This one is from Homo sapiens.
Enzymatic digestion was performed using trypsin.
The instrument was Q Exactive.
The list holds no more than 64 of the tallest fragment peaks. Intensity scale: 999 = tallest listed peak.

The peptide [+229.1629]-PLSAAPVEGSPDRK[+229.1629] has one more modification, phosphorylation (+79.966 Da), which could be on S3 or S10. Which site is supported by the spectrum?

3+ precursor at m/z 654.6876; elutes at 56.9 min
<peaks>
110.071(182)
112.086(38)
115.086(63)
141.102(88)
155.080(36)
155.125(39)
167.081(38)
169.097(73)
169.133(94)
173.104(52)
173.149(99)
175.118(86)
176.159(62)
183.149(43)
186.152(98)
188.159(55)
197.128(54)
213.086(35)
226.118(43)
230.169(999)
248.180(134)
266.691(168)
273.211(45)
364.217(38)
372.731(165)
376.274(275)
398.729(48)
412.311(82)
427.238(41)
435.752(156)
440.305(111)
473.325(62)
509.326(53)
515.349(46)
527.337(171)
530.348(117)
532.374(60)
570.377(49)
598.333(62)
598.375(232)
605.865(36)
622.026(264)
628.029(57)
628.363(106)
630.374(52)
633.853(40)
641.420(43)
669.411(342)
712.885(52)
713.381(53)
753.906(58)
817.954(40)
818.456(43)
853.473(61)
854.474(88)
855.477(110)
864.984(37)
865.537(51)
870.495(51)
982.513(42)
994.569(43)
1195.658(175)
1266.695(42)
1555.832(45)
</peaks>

The site is S10, that is, [+229.1629]-PLSAAPVEGS[+79.9663]PDRK[+229.1629]. Take b3 at 527.337, b4 at 598.375 and b5 at 669.411: this evidence fits S10 and not S3.

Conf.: 99%
Ion assignments:
y1 +K[+229.1629]: 376.274
y2 +R: 532.374
y2++: 266.691
y4++ +PD: 372.731
b2 +[+229.1629]-PL: 440.305
b3 +S: 527.337
b4 +A: 598.375
b5 +A: 669.411
b7 +PV: 865.537
b8 +E: 994.569
y2-NH3: 515.349
y3-NH3: 630.374
y4-NH3++: 364.217
y6-H3PO4: 870.495
y6-H3PO4++: 435.752
y9-H3PO4: 1195.658
y9-H3PO4++: 598.333
y10-H3PO4: 1266.695
y10-H3PO4++: 633.853
y12-H3PO4++: 712.885
b3-H2O: 509.326
a2: 412.311
a4: 570.377
a5: 641.420
precursor-H3PO4+++: 622.026
int. AP-CO: 141.102
int. AP: 169.097
int. PV-CO: 169.133
int. PV: 197.128
int. PD: 213.086
Imm-R-NH3: 112.086
whole tag: 230.169
y12-H3PO4++ isotope: 713.381